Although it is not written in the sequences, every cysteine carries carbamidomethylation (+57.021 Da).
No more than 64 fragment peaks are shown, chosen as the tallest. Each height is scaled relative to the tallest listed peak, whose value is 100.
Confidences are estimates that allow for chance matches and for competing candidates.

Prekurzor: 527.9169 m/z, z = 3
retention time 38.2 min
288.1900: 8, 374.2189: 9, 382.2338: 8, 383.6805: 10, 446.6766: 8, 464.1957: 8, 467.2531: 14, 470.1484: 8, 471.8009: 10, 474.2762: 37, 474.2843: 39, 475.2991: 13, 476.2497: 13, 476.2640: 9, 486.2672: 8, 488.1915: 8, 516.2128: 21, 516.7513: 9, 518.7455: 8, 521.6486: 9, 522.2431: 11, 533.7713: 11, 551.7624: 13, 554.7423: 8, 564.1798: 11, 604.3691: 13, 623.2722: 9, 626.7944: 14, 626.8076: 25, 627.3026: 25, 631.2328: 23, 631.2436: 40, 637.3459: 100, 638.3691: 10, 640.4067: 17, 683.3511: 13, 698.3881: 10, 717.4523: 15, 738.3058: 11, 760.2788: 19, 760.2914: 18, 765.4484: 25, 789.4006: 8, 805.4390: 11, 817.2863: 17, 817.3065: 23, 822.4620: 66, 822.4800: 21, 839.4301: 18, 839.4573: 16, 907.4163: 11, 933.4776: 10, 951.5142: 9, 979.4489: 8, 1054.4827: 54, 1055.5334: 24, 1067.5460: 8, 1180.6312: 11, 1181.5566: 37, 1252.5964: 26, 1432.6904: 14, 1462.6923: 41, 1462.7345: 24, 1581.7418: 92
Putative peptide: M(+15.99)S(-18.01)LADDEGKYWLR
Estimated confidence: fairly confident
Theoretical neutral mass: 1580.7293 Da
Cleavages seen: 9 of 12
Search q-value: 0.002
Protein: T9SS C-terminal target domain-containing protein (D1632_04965, A0A3M7LFJ5)
Protein positions: 582-594
Taxon: Chryseobacterium nematophagum
Order not fixed by the main ion series: M1-S2, W11-R13
Labelled peaks:
m/z 474.2843: y3
m/z 637.3459: y4
m/z 765.4484: y5
m/z 822.4620: y6
m/z 951.5142: y7
m/z 476.2497: y7(2+)
m/z 533.7713: y8(2+)
m/z 1181.5566: y9
m/z 1252.5964: y10
m/z 626.8076: y10(2+)
m/z 683.3511: y11(2+)
m/z 516.2128: b5
m/z 631.2436: b6
m/z 760.2788: b7
m/z 817.3065: b8
m/z 554.7423: b10(2+)
m/z 805.4390: y6-17
m/z 933.4776: y7-18
m/z 467.2531: y7-18(2+)
m/z 464.1957: b9-18(2+)
m/z 522.2431: precursor-17(3+)
m/z 1581.7418: precursor

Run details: Taxon: Chryseobacterium nematophagum. Experimental condition: material: culture supernatant (secreted proteins); genotype: wild type; time: overnight culture; extract: TCA precipitation. Enzymatic digestion was performed using trypsin. The experiment used timsTOF HT as its mass spectrometer.